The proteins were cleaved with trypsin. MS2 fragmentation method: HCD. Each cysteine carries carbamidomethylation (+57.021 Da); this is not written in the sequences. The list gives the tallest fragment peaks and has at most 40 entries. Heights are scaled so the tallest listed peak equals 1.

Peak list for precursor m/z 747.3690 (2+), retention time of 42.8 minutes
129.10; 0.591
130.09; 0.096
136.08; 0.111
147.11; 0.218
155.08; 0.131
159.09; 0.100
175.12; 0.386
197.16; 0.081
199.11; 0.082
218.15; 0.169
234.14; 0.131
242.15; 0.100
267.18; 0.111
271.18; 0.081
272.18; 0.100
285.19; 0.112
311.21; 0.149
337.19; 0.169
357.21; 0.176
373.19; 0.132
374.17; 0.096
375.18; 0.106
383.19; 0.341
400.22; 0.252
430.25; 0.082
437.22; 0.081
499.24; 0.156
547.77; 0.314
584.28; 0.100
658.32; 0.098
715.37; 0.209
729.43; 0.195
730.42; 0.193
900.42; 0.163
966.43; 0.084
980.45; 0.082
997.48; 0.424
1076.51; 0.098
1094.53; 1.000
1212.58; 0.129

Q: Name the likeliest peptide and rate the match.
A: (carb)-KLDPPGGQFYNSK (very likely, 90%)

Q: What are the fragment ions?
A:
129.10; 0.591 [y1-H2O]
130.09; 0.096 [y1-NH3]
136.08; 0.111 [imm. Y]
147.11; 0.218 [y1]
155.08; 0.131 [internal-PG]
159.09; 0.100 [none]
175.12; 0.386 [none]
197.16; 0.081 [none]
199.11; 0.082 [none]
218.15; 0.169 [none]
234.14; 0.131 [y2]
242.15; 0.100 [none]
267.18; 0.111 [b2-H2O]
271.18; 0.081 [none]
272.18; 0.100 [none]
285.19; 0.112 [b2]
311.21; 0.149 [none]
337.19; 0.169 [none]
357.21; 0.176 [none]
373.19; 0.132 [none]
374.17; 0.096 [none]
375.18; 0.106 [none]
383.19; 0.341 [b3-NH3]
400.22; 0.252 [b3]
430.25; 0.082 [none]
437.22; 0.081 [internal-PPGGQ]
499.24; 0.156 [y9(2+)]
547.77; 0.314 [y10(2+)]
584.28; 0.100 [internal-PPGGQF]
658.32; 0.098 [y5]
715.37; 0.209 [none]
729.43; 0.195 [none]
730.42; 0.193 [none]
900.42; 0.163 [y8]
966.43; 0.084 [none]
980.45; 0.082 [y9-NH3]
997.48; 0.424 [y9]
1076.51; 0.098 [y10-H2O]
1094.53; 1.000 [y10]
1212.58; 0.129 [none]

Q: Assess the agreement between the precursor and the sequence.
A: Compared with the calculated m/z (747.3728), the error amounts to -5.1 ppm.

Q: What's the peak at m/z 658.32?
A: m/z 658.32 is due to y5, that is, the last 5 residues (FYNSK), charge 1+.